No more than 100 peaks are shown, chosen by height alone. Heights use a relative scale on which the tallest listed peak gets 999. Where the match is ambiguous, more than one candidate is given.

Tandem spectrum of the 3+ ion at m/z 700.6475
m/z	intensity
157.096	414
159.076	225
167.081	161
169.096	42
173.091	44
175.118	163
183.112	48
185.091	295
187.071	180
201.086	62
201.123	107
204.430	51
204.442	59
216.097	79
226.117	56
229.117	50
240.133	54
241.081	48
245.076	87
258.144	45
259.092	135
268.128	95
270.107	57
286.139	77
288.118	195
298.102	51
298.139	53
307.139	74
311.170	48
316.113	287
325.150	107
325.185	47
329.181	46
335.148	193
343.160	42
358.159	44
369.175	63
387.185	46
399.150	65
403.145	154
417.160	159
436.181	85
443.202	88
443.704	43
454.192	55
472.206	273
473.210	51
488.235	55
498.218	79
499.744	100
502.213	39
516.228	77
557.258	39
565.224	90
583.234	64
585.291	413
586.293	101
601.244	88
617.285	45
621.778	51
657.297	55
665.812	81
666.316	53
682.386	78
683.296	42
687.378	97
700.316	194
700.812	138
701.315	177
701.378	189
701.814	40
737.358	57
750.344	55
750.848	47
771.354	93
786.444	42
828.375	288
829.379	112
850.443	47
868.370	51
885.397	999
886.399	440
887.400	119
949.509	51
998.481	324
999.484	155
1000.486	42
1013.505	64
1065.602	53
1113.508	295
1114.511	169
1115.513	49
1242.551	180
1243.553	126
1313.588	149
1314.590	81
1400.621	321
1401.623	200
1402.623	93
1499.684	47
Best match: [+42.0106]-AATGEEVSAEDLGGADLHC[+57.0215]R - 85%
Chemical formula: C84H134N26O35S
Error: -0.9 ppm
Cleavages seen: 16 of 19
Protein: Methylcrotonoyl-CoA carboxylase beta chain, mitochondrial (Mccc2, Q3ULD5)
Residues: 249-268
Precursor neutral mass: 2098.921 Da
Assigned peaks: y8 = 885.397, y8 iso1 = 886.399, a2 = 157.096, y4 = 585.291, y9 = 998.481, b15 = 1400.621, b2 = 185.091, y10 = 1113.508, y7 = 828.375, internal GEE = 316.113, b5 = 472.206, internal TG = 159.076, b15 iso1 = 1401.623, internal TGE = 288.118, y2 = 335.148, internal GE = 187.071, y11 = 1242.551, y10 iso1 = 1114.511, y1 = 175.118, b2-H2O = 167.081, internal TGEE = 417.160, y9 iso1 = 999.484, internal SAED = 403.145, y12 = 1313.588, internal EE = 259.092, y11 iso1 = 1243.553, y8 iso2 = 887.400, y7 iso1 = 829.379, internal EV-CO = 201.123, b4-H2O = 325.150, y4 iso1 = 586.293, y9^2+ = 499.744, b3-H2O = 268.128, y6 = 771.354, b15 iso2 = 1402.623, b6 = 601.244, y8^2+ = 443.202, internal ED = 245.076, y12 iso1 = 1314.590, b3 = 286.139, b6-H2O = 583.234, internal AE = 201.086, internal TGE-H2O = 270.107, y12^2+ = 657.297, b5-H2O = 454.192, y14^2+ = 750.344, y11^2+ = 621.778, b5 iso1 = 473.210, y8-NH3 = 868.370, internal GEE-H2O = 298.102, internal EV = 229.117, y10 iso2 = 1115.513, internal EE-H2O = 241.081, y14^2+ iso1 = 750.848, y14 = 1499.684, internal EVSA = 387.185, a3 = 258.144, internal EEV = 358.159, internal AT = 173.091, y8^2+ iso1 = 443.704, b4 = 343.160, y9 iso2 = 1000.486, y5-NH3 = 683.296, y10^2+ = 557.258

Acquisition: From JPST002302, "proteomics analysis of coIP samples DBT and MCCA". Derived from Mus musculus. Experimental condition: genotype: wild type; treatment: anti-MCCA antibody pull-down. The sample was digested using trypsin. Instrument = Q Exactive; fragmentation = HCD.